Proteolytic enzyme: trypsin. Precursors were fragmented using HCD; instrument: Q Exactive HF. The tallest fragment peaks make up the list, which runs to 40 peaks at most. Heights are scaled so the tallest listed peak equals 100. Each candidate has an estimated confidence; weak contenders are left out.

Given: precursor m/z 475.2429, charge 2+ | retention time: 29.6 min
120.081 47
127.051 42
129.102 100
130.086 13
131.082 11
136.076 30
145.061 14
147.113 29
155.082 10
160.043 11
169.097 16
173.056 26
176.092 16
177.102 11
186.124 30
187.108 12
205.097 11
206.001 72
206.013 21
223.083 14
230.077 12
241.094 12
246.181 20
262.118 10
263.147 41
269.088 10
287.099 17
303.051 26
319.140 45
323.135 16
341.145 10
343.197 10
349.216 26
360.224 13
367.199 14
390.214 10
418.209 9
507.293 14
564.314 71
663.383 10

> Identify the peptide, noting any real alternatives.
{"GDNVGFNVK": "secure, 99%"}

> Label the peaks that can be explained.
{"Imm-F": 120.08, "y1-H2O": 129.10, "y1-NH3": 130.09, "a2": 145.06, "y1": 147.11, "b2": 173.06, "y2": 246.18, "b3-H2O": 269.09, "b3": 287.10, "internal GFN": 319.14, "y3-NH3": 343.20, "y3": 360.22, "internal NVGF": 418.21, "y4": 507.29, "y5": 564.31, "y6": 663.38}

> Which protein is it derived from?
Elongation factor 1-alpha 1 (EEF1A1, P68104), residues 305 to 313; number of other genes with the same peptide: 1.

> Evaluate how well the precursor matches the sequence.
That is an error of +5.0 ppm, since the calculated m/z is 475.2405.

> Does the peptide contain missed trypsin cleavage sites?
There are none.